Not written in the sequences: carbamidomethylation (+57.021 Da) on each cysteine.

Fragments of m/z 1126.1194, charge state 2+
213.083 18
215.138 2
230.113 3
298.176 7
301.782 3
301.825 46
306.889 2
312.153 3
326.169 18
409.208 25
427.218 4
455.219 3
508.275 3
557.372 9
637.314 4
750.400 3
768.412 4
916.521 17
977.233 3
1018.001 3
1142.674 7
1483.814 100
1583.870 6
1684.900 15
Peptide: ELPDITVPEDILPFDLVVAR
ID confidence: 90%
Mods: none
Chemical formula: C104H167N23O32
Calculated mass: 2250.2148 Da
Precursor mass error: +4.2 ppm
Cleavages seen: 5 of 19
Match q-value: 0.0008
Protein's organism: Sordaria macrospora
Order taken from the database: E1-D4, I5-V7, P8-D10, P13-D15, L16-R20
Assigned peaks: y13 = 1483.814, int(LPD) = 326.169, y8 = 916.521, y5 = 557.372, int(TVP) = 298.176, y10 = 1142.674, a4 = 427.218, b7 = 768.412, b7-H2O = 750.400, b4 = 455.219, a2 = 215.138

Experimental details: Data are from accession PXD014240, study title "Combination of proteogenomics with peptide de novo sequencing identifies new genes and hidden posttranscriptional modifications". Organism(s): Sordaria macrospora. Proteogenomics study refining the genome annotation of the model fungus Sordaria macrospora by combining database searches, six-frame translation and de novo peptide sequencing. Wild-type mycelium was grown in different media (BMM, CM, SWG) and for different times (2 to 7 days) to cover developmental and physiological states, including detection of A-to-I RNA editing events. Sample details: strain: R19027 (wild type); genotype: wild type; genome: PRJNA391581; material: mycelium; time: 7 days; medium: BMM liquid medium; method: trypsin digestion, pH 8. Proteolytic enzyme: trypsin.